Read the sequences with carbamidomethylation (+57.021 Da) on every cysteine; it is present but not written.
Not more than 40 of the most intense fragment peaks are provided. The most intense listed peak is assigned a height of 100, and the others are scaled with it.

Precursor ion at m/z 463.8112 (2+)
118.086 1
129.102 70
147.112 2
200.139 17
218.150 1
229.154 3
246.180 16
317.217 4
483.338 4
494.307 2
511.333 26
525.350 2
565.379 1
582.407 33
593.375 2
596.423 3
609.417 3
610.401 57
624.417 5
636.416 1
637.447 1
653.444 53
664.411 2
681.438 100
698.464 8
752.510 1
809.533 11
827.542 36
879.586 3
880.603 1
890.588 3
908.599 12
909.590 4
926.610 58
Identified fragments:
- 118.09: y1
- 246.18: y2
- 317.22: y3
- 511.33: b5
- 610.40: b6
- 681.44: b7
- 809.53: b8
- 229.15: y2-NH3
- 494.31: b5-NH3
- 593.38: b6-NH3
- 664.41: b7-NH3
- 483.34: a5
- 582.41: a6
- 653.44: a7
- 926.61: precursor
- 200.14: internal-AK
Sequence: RILGAVAKV
Conf.: high, 99%
Modifications: none | Molecular formula: C42H79N13O10 | Calculated mass: 925.6073 Da | Explained intensity: 71% | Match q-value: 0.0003 | Protein match: Vinculin (VCL, P18206) | Protein positions: 823-831 | Measured neutral mass: 925.608 Da | Residues whose order the peaks leave open: R1-A5

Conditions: The sample: organism: Homo sapiens infected with Mycobacterium bovis BCG; strain: THP-1; material: macrophage-like cells (PMA-differentiated); treatment: infection with BCG-GFP; extract: HLA class I-bound peptides (W6/32 immunoprecipitation); fraction: pooled odd HPLC fractions. Digestion protocol: none (no protease). Measurements were performed with Orbitrap Fusion Lumos as the instrument.